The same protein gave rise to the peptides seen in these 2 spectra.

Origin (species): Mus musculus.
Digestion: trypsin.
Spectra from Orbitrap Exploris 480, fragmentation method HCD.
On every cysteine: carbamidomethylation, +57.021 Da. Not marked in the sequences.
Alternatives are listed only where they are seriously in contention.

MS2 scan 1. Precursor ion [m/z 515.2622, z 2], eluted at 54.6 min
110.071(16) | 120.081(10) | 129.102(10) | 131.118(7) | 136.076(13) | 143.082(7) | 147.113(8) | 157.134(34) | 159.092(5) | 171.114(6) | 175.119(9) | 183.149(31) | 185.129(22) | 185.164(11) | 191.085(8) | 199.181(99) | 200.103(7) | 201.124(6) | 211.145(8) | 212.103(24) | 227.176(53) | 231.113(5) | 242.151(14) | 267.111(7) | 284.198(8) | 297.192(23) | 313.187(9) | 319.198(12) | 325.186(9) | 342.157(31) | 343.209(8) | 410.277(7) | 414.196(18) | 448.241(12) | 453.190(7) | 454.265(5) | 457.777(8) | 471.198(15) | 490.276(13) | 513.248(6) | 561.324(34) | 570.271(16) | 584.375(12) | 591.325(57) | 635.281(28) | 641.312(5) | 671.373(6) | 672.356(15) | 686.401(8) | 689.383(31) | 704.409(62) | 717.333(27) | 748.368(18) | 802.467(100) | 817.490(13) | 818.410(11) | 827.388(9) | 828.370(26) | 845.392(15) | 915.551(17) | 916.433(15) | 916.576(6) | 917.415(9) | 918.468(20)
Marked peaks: 342.157 is y2 +HW; 471.198 is y3 +E; 570.271 is y4 +V; 717.333 is y5 +F; 845.392 is y6 +Q; 916.433 is y7 +A; 185.129 is b2 +LA; 313.187 is b3 +Q; 453.190 is y3-18; 827.388 is y6-18; 828.370 is y6-17; 414.196 is y6-18(2+); 157.134 is a2; 513.248 is internal FVEH; 110.071 is immonium H; 120.081 is immonium F; 159.092 is immonium W
Putative peptide: LAQFVEHW - 99%

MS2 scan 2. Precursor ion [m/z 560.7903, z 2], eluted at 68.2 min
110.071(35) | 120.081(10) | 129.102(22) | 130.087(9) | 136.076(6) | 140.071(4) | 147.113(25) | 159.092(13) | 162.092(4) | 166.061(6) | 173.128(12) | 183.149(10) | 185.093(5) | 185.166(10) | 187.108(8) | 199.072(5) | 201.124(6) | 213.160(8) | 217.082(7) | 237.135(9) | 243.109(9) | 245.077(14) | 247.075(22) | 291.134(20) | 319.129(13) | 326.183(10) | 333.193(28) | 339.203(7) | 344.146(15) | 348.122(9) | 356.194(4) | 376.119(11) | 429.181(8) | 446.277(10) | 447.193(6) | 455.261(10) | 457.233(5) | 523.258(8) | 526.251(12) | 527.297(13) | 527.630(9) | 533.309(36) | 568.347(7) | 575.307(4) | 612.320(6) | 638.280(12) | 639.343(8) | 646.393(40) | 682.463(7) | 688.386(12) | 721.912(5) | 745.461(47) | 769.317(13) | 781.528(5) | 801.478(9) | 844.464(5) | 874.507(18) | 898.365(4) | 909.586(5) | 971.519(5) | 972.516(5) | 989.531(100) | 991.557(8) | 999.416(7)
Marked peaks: 147.113 is y1 +K; 333.193 is y2 +W; 446.277 is y3 +L; 533.309 is y4 +S; 646.393 is y5 +I; 745.461 is y6 +V; 874.507 is y7 +E; 989.531 is y8 +N(+0.98); 247.075 is b2 +MN(+0.98); 376.119 is b3 +E; 129.102 is y1-18; 130.087 is y1-17; 971.519 is y8-18; 348.122 is a3; 173.128 is internal IS-28; 185.166 is internal VI-28; 201.124 is internal IS; 213.160 is internal VI; 217.082 is internal N(+0.98)E-28; 245.077 is internal N(+0.98)E; 344.146 is internal N(+0.98)EV; 457.233 is internal N(+0.98)EVI; 159.092 is immonium W; 972.516 is y8-18 isotope
Putative peptide: MN(+0.98)EVISLWK - 99%

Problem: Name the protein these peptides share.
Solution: Spectrin alpha chain, non-erythrocytic 1 (Sptan1, P16546).